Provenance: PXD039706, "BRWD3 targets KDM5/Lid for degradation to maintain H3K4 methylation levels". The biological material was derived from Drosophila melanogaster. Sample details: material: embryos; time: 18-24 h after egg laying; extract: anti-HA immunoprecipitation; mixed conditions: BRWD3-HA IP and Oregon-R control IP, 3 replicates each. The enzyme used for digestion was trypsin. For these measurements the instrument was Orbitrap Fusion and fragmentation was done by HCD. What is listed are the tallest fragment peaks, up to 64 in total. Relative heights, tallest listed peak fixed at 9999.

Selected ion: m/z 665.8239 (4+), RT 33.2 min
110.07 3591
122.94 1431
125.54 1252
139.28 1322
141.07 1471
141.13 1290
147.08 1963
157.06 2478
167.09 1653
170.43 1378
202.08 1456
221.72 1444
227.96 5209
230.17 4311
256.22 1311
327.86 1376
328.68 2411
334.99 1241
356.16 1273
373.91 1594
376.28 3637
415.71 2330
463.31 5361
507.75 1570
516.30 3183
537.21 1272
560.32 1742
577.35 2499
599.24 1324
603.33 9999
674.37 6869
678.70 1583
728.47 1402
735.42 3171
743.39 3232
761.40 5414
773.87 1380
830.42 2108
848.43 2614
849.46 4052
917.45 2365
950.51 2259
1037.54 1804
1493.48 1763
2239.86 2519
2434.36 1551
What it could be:
1) (+229.16)-ATGGSASSSSGSGSGGAGASTGGASNSK(+229.16) - 90%
Modifications: a TMT 6/10/11-plex tag on the N-terminus and a TMT 6/10/11-plex tag on K28 | Chemical formula: C97[13C]8H176N32[15N]2O46 | Explained intensity: 57% | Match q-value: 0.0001 | Protein match: Dikar, isoform F (dikar, M9PEI6) | Residues whose order the peaks leave open: A1-G4, S9-A19, A24-S25
Labelled peaks: 376.28 is y1 +K(+229.16) | 463.31 is y2 +S | 577.35 is y3 +N | 735.42 is y5 +AS | 849.46 is y7 +GG | 950.51 is y8 +T | 1037.54 is y9 +S | 516.30 is b4 | 603.33 is b5 +S | 674.37 is b6 +A | 761.40 is b7 +S | 848.43 is b8 +S | 560.32 is y3-NH3 | 743.39 is b7-H2O | 830.42 is b8-H2O | 917.45 is b9-H2O | 202.08 is internal SN | 230.17 is cleaved tag